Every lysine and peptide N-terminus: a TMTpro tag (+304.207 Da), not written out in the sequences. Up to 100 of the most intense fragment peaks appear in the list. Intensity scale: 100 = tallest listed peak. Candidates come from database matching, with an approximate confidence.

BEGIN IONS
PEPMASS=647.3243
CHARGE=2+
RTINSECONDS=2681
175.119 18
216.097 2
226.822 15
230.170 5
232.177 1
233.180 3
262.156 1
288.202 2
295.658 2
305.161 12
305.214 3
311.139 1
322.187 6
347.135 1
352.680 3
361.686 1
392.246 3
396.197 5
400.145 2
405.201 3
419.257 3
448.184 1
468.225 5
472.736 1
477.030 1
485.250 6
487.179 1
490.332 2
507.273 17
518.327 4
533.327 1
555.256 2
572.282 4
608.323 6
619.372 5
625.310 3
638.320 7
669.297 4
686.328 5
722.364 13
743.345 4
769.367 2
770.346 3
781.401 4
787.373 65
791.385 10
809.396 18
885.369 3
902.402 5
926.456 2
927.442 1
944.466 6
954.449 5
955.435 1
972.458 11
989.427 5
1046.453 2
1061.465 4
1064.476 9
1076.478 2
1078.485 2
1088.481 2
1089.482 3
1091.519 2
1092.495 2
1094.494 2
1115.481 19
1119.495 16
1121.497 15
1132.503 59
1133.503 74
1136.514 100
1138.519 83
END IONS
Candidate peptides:
#1 SDTNSYFR 0.99
Modified residues: only the fixed ones
Chemical formula: C50[13C]7H85N13[15N]2O19
Calculated monoisotopic mass: 1292.6322 Da
Matched intensity: 34%
Bonds covered: 7 of 7
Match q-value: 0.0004
Protein: Ribosomal protein L11 methyltransferase (prmA, Q6MI97)
Species: Bdellovibrio bacteriovorus
Residues whose order the peaks leave open: none
Peak identities:
175.119	y(1)
305.161	y(2)-NH3
305.214	cleaved tag
322.187	y(2)
392.246	b(1)
468.225	y(3)-NH3
485.250	y(3)
507.273	b(2)
555.256	y(4)-NH3
572.282	y(4)
608.323	b(3)
638.320	p-H2O²⁺
669.297	y(5)-NH3
686.328	y(5)
722.364	b(4)
769.367	y(6)-H2O
770.346	y(6)-NH3
781.401	a(5)
787.373	y(6)
791.385	b(5)-H2O
809.396	b(5)
885.369	y(7)-NH3
902.402	y(7)
944.466	a(6)
954.449	b(6)-H2O
955.435	b(6)-NH3
972.458	b(6)

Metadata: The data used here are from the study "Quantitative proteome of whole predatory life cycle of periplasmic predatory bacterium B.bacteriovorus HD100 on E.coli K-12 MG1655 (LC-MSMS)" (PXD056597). The sample was taken from Bdellovibrio bacteriovorus HD100. Conditions of this sample: strain: HD100 and K-12 MG1655; material: cell pellet; genotype: wild type; medium: Ca/HEPES buffer. Proteins were proteolysed with trypsin. What were the spectra measured on? Orbitrap Fusion Lumos.